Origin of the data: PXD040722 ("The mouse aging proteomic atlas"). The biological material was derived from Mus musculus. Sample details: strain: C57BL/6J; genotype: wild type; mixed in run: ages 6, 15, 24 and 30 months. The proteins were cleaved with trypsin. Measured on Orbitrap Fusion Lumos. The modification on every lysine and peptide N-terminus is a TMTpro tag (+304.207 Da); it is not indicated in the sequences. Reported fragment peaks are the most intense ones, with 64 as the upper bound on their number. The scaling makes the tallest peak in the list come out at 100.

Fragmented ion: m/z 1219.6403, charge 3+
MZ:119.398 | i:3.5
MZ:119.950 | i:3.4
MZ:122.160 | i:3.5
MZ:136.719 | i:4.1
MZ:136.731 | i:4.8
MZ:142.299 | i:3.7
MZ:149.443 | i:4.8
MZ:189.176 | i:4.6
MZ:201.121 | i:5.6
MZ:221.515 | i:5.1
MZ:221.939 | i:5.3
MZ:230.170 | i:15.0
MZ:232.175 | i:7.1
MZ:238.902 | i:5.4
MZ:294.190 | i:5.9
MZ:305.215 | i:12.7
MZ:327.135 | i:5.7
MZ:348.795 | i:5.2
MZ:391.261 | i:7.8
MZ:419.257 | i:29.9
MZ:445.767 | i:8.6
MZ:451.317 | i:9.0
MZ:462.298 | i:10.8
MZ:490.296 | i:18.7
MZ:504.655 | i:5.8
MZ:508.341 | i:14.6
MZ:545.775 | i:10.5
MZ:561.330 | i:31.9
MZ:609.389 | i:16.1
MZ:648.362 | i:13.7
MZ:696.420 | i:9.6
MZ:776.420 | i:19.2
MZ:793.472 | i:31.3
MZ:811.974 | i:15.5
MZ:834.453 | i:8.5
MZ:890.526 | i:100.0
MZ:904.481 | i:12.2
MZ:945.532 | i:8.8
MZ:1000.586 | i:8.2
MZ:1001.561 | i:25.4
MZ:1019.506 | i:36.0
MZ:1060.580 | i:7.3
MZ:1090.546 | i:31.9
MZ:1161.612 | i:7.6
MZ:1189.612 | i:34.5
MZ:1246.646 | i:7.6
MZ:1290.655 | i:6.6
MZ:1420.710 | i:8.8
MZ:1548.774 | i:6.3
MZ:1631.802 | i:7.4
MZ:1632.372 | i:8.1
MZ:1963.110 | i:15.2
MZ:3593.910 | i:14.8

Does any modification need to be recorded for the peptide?
Yes, list oxidation on M14.

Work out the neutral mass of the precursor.
It comes to 3655.899 Da, via (m/z − 1.00728) × 3.

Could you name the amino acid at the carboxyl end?
The residue is lysine (K).

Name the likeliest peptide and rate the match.
NAASQQDAVTEGAM(+15.99)PAATGKDQPPSTGK
Posterior probability: 0.99
Other contenders: none in contention

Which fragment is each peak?
ion	m/z
intact tag	305.215
a1	391.261
b1	419.257
y6 2+	445.767
y1	451.317
a2	462.298
b2	490.296
y2	508.341
b3	561.330
y3	609.389
b4	648.362
y4	696.420
b5	776.420
y5	793.472
y10 2+	811.974
y6	890.526
b6	904.481
y7-NH3	1001.561
b7	1019.506
b8	1090.546
a9	1161.612
b9	1189.612
b10	1290.655
y25 2+	1548.774
y14	1963.110

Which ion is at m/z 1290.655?
You are looking at b10 at m/z 1290.655, which corresponds to the first 10 residues (NAASQQDAVT), charge 1+.

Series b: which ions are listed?
b1, b2, b3, b4, b5, b6, b7, b8, b9 and b10.

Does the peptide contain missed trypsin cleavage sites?
n = 1; after K20.

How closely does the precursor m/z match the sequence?
Theoretical m/z = 1219.6384, thus error = +1.6 ppm.